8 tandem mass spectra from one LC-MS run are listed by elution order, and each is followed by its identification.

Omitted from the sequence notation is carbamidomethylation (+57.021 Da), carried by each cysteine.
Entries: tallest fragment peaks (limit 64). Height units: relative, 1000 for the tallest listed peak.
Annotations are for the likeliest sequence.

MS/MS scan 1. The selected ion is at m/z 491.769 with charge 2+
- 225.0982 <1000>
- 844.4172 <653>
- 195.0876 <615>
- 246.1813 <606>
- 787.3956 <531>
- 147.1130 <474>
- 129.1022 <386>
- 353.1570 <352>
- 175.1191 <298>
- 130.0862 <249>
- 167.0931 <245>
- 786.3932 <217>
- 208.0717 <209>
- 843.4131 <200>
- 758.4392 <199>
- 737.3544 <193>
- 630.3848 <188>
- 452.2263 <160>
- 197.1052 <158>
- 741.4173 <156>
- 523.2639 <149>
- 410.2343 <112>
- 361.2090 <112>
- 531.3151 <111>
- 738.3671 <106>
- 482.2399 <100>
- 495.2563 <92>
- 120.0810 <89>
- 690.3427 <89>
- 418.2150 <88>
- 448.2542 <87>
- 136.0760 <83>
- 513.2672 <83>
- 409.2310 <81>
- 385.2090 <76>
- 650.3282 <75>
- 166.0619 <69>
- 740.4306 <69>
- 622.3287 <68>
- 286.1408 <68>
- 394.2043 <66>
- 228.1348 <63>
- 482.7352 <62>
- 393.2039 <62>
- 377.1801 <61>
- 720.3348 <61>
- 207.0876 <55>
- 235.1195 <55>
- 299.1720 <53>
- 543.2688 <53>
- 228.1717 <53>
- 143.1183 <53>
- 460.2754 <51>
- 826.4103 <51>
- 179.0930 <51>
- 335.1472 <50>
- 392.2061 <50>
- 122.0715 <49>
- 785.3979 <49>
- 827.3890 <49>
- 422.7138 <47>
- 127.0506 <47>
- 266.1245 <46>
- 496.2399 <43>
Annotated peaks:
* 225.0982 = b2
* 246.1813 = y2
* 147.1130 = y1
* 129.1022 = y1-H2O
* 353.1570 = b3
* 130.0862 = y1-NH3
* 758.4392 = y7
* 737.3544 = b7
* 630.3848 = y6
* 452.2263 = b4
* 197.1052 = a2
* 741.4173 = y7-NH3
* 523.2639 = b5
* 361.2090 = y3
* 531.3151 = y5
* 448.2542 = y8^2
* 385.2090 = internal-VAVD
* 740.4306 = y7-H2O
* 622.3287 = b6
* 286.1408 = internal-AVD
* 228.1348 = internal-QV
* 720.3348 = b7-NH3
* 207.0876 = b2-H2O
* 299.1720 = internal-QVA
* 228.1717 = y2-H2O
* 460.2754 = y4
* 335.1472 = b3-H2O
* 266.1245 = internal-HQ
Sequences that fit:
- SHQVAVDVK (99%)
Calculated mass: 981.5243 Da

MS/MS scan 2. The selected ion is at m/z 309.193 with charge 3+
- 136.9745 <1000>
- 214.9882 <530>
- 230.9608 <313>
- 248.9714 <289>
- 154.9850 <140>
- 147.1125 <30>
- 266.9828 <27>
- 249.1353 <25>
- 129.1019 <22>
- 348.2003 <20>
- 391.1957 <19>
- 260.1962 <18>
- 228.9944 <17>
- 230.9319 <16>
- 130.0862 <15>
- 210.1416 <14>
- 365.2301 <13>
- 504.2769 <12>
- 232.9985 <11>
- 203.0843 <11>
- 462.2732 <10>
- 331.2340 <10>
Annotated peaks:
* 147.1125 = y1
* 249.1353 = b2-NH3
* 129.1019 = y1-H2O
* 348.2003 = b3-NH3
* 260.1962 = y2
* 130.0862 = y1-NH3
* 365.2301 = b3
* 462.2732 = y4
* 331.2340 = y3
Sequences that fit:
- KHVVMALK (90%)
Calculated mass: 924.5579 Da

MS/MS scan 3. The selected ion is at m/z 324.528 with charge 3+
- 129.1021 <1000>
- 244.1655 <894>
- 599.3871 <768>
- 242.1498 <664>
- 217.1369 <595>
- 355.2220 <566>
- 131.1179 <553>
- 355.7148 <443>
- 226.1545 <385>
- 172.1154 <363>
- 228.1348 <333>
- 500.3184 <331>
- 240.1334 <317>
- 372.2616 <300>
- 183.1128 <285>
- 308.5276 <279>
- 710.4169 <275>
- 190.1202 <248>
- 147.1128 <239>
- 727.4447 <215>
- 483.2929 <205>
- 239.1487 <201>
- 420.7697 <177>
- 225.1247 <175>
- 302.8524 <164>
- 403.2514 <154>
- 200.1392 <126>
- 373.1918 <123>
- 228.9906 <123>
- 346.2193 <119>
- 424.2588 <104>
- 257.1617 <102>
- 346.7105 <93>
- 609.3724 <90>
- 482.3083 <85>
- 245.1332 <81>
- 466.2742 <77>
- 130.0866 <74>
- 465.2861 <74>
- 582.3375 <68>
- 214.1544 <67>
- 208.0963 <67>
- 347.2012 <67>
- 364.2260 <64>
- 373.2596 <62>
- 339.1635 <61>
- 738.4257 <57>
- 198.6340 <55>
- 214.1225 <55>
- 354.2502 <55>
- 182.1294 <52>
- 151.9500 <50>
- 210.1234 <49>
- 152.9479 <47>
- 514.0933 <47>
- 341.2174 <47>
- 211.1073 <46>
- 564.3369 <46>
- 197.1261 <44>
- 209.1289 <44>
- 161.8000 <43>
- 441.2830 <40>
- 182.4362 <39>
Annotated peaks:
* 129.1021 = y1-H2O
* 244.1655 = y2
* 599.3871 = y5
* 242.1498 = y4-NH3^2
* 217.1369 = a2
* 355.7148 = y6-NH3^2
* 226.1545 = y2-H2O
* 228.1348 = internal-QV
* 500.3184 = y4
* 372.2616 = y3
* 710.4169 = y6-NH3
* 147.1128 = y1
* 727.4447 = y6
* 483.2929 = y4-NH3
* 420.7697 = y7^2
* 200.1392 = internal-QV-CO
* 373.1918 = b3
* 257.1617 = internal-QK
* 482.3083 = y4-H2O
* 245.1332 = b2
* 130.0866 = y1-NH3
* 364.2260 = y6^2
* 354.2502 = y3-H2O
* 341.2174 = internal-LQV
Sequences that fit:
- MLQVQKPK (99%)
Calculated mass: 970.5634 Da

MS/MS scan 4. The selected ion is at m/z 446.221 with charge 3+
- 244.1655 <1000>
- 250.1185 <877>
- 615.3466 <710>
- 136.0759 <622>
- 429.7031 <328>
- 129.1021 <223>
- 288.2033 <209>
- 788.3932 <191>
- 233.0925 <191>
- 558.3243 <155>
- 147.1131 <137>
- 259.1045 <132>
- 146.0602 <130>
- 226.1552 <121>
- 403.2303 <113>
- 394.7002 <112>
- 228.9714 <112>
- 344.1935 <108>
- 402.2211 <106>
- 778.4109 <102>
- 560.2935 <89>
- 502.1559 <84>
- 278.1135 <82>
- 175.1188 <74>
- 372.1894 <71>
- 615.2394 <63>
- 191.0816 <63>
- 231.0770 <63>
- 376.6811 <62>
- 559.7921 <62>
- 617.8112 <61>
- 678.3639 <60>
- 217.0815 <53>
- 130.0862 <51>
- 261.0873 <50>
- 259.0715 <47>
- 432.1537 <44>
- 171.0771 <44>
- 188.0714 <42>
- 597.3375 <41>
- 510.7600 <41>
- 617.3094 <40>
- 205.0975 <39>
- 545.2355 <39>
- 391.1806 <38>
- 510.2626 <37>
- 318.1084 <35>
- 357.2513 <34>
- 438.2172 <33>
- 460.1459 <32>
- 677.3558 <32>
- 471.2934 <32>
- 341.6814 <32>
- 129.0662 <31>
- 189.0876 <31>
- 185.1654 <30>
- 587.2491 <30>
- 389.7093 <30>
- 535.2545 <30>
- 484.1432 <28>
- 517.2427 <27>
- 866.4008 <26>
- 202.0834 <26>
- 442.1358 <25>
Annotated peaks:
* 136.0759 = imm Y
* 288.2033 = y2
* 403.2303 = y3
* 175.1188 = y1
* 866.4008 = y7
Sequences that fit:
- ENVKENGYDLR (90%)
Calculated mass: 1335.6419 Da

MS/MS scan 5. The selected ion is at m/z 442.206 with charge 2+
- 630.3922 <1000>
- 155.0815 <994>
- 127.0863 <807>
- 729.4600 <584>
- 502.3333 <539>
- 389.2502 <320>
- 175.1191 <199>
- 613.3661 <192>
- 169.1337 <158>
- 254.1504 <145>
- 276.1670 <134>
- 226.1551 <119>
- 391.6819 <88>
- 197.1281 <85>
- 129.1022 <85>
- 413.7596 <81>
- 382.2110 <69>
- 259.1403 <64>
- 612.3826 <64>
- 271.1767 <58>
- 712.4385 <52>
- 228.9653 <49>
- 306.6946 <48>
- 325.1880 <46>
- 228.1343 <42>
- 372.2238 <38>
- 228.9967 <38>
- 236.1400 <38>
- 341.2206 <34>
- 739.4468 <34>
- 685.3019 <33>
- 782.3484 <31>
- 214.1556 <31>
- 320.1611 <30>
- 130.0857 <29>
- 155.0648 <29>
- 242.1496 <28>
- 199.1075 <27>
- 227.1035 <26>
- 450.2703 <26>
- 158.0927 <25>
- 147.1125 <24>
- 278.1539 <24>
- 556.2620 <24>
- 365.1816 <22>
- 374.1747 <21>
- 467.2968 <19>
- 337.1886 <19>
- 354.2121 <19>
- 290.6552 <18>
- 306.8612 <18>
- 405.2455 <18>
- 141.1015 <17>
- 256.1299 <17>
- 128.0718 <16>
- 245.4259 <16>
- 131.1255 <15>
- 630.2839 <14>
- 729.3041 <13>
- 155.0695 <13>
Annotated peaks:
* 391.6819 = y6^2
* 129.1022 = y1-H2O
* 685.3019 = y5
* 130.0857 = y1-NH3
* 199.1075 = b2
* 147.1125 = y1
* 278.1539 = y2
* 556.2620 = y4
Sequences that fit:
- TPEFMMK (90%)
Calculated mass: 882.3979 Da
Probable co-eluting peptide: GPVQILTR (2+), giving b2 155.0815, y1 175.1191, b3 254.1504, y2 276.1670, b4 382.2110, y3 389.2502, y4 502.3333, y5 630.3922, y6 729.4600

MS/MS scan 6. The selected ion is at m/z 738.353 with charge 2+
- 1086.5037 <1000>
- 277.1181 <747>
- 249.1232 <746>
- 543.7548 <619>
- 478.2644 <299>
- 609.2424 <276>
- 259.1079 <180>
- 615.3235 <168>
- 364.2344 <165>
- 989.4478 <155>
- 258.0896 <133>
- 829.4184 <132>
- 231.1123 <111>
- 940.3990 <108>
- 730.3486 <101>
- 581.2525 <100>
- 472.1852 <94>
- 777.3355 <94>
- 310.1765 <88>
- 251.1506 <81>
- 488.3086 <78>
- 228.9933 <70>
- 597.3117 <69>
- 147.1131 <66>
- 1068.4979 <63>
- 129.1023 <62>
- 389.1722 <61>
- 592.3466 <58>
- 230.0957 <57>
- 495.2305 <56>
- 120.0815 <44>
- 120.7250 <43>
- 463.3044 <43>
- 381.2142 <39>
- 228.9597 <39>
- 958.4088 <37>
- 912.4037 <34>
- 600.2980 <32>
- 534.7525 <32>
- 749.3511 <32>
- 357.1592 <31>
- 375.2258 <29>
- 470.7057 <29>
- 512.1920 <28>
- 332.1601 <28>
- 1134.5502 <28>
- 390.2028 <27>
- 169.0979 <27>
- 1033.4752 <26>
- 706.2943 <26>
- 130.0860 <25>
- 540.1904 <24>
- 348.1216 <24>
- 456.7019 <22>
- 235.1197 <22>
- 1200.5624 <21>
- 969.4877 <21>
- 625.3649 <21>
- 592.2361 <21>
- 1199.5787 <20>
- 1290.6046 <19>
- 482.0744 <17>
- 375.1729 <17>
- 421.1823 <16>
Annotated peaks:
* 1086.5037 = y9
* 277.1181 = b2
* 249.1232 = a2
* 543.7548 = y9^2
* 478.2644 = y4
* 609.2424 = internal-PCVDH
* 259.1079 = b2-H2O
* 615.3235 = y5
* 989.4478 = y8
* 258.0896 = internal-PC
* 829.4184 = y7
* 730.3486 = y6
* 472.1852 = internal-PCVD
* 310.1765 = y2
* 147.1131 = y1
* 1068.4979 = y9-H2O
* 129.1023 = y1-H2O
* 230.0957 = internal-PC-CO
* 495.2305 = y8^2
* 120.0815 = imm F
* 381.2142 = y3
* 600.2980 = y10^2
* 534.7525 = y9-H2O^2
* 357.1592 = internal-PCV
* 512.1920 = internal-CVDH
* 332.1601 = internal-PAY
* 390.2028 = b3
* 169.0979 = internal-PA
* 706.2943 = internal-PCVDHP
* 130.0860 = y1-NH3
* 235.1197 = internal-HP
* 1199.5787 = y10
* 421.1823 = internal-DHPA
Sequences that fit:
- EFIPCVDHPAYK (99%)
Calculated mass: 1474.6915 Da

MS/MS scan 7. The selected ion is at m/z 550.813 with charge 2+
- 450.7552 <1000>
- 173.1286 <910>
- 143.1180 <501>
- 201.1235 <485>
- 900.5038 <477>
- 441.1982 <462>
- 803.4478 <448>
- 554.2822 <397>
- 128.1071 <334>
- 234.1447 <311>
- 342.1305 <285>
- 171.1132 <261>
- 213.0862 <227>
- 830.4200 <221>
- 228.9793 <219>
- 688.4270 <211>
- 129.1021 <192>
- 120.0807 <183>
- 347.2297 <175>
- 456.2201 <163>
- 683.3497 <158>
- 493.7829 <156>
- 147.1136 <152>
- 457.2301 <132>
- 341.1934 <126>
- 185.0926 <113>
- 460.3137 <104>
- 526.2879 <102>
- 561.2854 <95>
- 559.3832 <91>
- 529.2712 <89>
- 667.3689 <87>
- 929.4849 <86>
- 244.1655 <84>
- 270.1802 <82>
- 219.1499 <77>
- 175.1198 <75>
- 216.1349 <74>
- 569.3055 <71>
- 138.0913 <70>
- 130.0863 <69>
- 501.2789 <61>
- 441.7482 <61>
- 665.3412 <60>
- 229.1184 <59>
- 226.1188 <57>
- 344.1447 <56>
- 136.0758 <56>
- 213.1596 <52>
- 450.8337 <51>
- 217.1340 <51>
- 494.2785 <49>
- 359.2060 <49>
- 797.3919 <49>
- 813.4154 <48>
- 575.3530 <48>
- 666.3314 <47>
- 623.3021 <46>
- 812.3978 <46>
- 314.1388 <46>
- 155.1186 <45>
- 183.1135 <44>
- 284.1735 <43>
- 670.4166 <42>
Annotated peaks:
* 450.7552 = y8^2
* 173.1286 = a2
* 201.1235 = b2
* 900.5038 = y8
* 441.1982 = internal-PDEV
* 803.4478 = y7
* 554.2822 = internal-PDEVI
* 234.1447 = y2
* 342.1305 = internal-PDE
* 213.0862 = internal-PD
* 688.4270 = y6
* 129.1021 = y1-H2O
* 347.2297 = y3
* 147.1136 = y1
* 457.2301 = internal-DEVI
* 185.0926 = internal-PD-CO
* 460.3137 = y4
* 559.3832 = y5
* 667.3689 = internal-PDEVII
* 270.1802 = a3
* 216.1349 = y2-H2O
* 130.0863 = y1-NH3
* 501.2789 = y9^2
* 441.7482 = y8-H2O^2
* 229.1184 = internal-EV
* 344.1447 = internal-DEV
* 213.1596 = internal-VI
* 623.3021 = b6-H2O
* 183.1135 = b2-H2O
* 670.4166 = y6-H2O
Sequences that fit:
- VTPDEVIISK (99%)
Calculated mass: 1099.6125 Da

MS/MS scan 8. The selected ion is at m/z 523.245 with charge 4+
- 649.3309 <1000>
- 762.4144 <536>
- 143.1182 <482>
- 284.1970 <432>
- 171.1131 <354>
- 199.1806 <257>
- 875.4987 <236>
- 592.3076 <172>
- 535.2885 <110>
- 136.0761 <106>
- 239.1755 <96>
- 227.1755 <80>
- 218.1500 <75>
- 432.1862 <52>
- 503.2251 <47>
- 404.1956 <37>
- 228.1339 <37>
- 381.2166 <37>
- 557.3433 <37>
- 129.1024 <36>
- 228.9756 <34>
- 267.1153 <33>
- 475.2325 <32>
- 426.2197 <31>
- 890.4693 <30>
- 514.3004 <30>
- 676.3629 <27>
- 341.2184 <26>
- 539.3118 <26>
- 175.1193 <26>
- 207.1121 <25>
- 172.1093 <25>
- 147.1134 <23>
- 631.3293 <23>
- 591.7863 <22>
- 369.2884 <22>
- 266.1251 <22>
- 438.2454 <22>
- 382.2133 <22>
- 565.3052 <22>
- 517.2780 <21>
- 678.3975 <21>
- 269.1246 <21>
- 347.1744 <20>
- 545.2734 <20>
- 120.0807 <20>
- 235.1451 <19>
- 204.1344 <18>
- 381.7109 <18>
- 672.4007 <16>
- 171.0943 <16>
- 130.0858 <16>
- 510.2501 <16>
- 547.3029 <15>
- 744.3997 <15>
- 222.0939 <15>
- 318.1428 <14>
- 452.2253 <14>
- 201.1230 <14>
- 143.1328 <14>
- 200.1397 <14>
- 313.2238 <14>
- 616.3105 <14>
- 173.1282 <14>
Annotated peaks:
* 136.0761 = imm Y
* 267.1153 = a2
* 426.2197 = y4
* 676.3629 = y6
* 539.3118 = y5
* 175.1193 = y1
* 591.7863 = y10^2
* 510.2501 = y9^2
Sequences that fit:
- MYVCGPTVYDEVHIGHGR (90%)
Calculated mass: 2088.9510 Da
Probable co-eluting peptide: GILLGGPGYAK (2+), giving y1 147.1134, b2 171.1131, y2 218.1500, b3 284.1970, y5 535.2885, y6 592.3076, y7 649.3309, y8 762.4144, y9 875.4987

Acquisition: Digest: trypsin. Instrument: Orbitrap Exploris 480 (fragmentation by HCD).